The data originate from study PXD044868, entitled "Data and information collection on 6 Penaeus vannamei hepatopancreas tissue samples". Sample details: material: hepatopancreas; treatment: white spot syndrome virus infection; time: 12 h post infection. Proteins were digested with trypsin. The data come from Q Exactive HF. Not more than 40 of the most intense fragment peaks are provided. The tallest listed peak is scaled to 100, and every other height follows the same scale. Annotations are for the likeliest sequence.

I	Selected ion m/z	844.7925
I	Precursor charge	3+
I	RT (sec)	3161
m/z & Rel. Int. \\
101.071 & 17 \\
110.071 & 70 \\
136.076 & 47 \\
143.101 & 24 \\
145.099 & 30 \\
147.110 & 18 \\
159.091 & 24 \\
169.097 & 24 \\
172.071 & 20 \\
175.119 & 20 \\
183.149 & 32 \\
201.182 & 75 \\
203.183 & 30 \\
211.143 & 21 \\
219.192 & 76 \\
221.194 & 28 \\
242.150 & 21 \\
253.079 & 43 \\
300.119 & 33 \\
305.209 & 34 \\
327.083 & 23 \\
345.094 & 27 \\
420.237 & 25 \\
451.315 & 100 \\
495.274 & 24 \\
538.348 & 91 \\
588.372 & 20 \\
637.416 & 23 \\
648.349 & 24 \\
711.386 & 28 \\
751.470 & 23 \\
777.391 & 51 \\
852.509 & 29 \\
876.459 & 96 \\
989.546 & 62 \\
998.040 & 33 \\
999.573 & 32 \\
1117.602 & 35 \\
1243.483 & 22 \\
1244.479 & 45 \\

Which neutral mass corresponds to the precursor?
Computed: 2531.356 Da. Method: (m/z − 1.00728) × 3.

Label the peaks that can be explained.
y1: 451.315
b5: 876.459
y2: 538.348
b6: 989.546
b4: 777.391
b7: 1117.602
y6: 999.573
y5: 852.509
b1: 420.237
b3: 648.349
y3: 637.416
Imm-Q: 101.071

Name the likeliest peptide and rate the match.
(+304.21)-DLDEVLQSETVFTNVSK(+304.21) (confidence 99%)

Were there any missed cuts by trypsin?
Zero missed sites.